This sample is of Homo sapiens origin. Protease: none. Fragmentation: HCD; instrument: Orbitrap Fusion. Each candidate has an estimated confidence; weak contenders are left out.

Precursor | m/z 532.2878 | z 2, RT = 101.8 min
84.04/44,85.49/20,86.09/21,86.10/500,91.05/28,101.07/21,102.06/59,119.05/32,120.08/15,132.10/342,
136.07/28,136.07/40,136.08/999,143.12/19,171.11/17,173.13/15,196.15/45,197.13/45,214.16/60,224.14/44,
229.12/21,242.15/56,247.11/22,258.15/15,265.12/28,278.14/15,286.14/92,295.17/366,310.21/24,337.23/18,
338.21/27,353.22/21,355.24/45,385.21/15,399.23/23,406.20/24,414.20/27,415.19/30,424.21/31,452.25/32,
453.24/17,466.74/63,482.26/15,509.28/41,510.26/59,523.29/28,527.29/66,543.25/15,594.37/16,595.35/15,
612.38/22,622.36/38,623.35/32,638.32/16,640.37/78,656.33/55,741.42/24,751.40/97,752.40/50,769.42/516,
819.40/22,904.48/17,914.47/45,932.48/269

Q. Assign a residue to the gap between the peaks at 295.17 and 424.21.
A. A difference of 129.04 is observed; it matches glutamate (E), residue mass 129.04.

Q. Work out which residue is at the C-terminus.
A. Leucine or isoleucine, i.e. L/I.

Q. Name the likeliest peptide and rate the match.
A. QLIDGLEYL
Assignment confidence: 99%

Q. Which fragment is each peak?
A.
- imm E-H2O, 84.04
- imm L/I, 86.10
- a1, 101.07
- imm E, 102.06
- y1, 132.10
- imm Y, 136.08
- int(GL-CO), 143.12
- int(GL), 171.11
- a2, 214.16
- b2-H2O, 224.14
- int(ID), 229.12
- b2, 242.15
- int(IDG), 286.14
- y2, 295.17
- b3-H2O, 337.23
- b3-NH3, 338.21
- b3, 355.24
- int(LIDG), 399.23
- y3-H2O, 406.20
- int(DGLE), 415.19
- y3, 424.21
- b4-H2O, 452.25
- b4-NH3, 453.24
- b5-H2O, 509.28
- b5-NH3, 510.26
- precursor-H2O(2+), 523.29
- b5, 527.29
- a6, 612.38
- b6-H2O, 622.36
- b6-NH3, 623.35
- b6, 640.37
- a7, 741.42
- b7-H2O, 751.40
- b7, 769.42
- a8, 904.48
- b8-H2O, 914.47
- b8, 932.48

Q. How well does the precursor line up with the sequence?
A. The m/z calculates to 532.2871, so the error is +1.2 ppm.